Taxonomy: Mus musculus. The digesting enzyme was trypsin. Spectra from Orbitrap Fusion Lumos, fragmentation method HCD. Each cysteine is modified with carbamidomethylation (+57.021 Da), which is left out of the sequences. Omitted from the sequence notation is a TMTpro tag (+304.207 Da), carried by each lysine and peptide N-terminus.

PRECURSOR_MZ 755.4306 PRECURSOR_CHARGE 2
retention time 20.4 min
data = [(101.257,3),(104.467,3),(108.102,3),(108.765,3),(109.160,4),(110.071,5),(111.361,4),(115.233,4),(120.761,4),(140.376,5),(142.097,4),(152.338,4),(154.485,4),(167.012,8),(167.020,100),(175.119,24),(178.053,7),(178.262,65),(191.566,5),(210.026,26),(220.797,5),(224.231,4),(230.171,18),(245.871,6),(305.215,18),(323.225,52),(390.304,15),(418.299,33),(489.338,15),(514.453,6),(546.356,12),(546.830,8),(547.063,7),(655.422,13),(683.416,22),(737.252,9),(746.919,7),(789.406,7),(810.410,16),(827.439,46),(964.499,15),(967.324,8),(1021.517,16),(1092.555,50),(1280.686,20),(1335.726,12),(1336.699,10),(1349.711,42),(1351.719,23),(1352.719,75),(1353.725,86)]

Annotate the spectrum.
- 175.119: y1+
- 827.439: y7+
- 964.499: y8+
- 1021.517: y9+
- 1092.555: y10+
- 418.299: b1+
- 489.338: b2+
- 546.356: b3+
- 683.416: b4+
- 546.830: b8++
- 1335.726: b10+
- 810.410: y7-NH3+
- 390.304: a1+
- 655.422: a4+
- 746.919: precursor-NH3++
- 110.071: imm(H)
- 305.215: tag ion

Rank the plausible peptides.
IAGHPLAQNER [98%]

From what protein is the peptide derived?
Sorting nexin-12 (Snx12, O70493), residues 129 to 139.

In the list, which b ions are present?
b1, b2, b3, b4, b8 and b10.

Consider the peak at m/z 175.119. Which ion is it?
m/z 175.119 corresponds to y1+, i.e. the last residue (R), charge 1+.

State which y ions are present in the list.
y1, y7, y8, y9 and y10.